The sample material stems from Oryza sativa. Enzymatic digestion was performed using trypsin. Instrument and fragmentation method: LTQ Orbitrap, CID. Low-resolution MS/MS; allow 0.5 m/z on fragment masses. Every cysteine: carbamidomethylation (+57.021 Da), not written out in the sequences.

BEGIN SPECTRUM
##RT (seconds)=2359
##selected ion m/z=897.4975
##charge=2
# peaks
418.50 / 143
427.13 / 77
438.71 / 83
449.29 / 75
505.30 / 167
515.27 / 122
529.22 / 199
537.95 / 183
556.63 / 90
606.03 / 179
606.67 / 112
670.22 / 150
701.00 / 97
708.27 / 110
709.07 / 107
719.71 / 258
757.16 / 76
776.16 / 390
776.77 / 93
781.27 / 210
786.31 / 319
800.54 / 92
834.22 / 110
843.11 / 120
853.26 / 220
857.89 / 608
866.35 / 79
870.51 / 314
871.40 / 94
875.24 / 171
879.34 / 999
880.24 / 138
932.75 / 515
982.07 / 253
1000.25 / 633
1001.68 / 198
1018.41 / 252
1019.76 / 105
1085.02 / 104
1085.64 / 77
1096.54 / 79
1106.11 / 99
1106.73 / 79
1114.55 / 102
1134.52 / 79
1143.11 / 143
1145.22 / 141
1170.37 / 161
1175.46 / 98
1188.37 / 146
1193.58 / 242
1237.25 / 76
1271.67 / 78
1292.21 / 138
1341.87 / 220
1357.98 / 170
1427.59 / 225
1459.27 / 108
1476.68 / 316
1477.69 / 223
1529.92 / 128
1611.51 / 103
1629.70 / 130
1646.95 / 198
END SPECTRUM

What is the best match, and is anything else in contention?
LTVSTVSSSGVGLTSTAVK
Conf.: 99%
Competing matches: none found

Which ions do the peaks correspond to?
| m/z | ion |
|---|---|
| 505.30 | y5 |
| 606.03 | y6 |
| 670.22 | b7-H2O |
| 757.16 | b8-H2O |
| 776.16 | y8 |
| 875.24 | y9 |
| 932.75 | y10 |
| 1018.41 | b11 |
| 1106.73 | y12 |
| 1175.46 | y13-H2O |
| 1193.58 | y13 |
| 1271.67 | b14-H2O |
| 1629.70 | b18-H2O |

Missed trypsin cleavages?
Zero.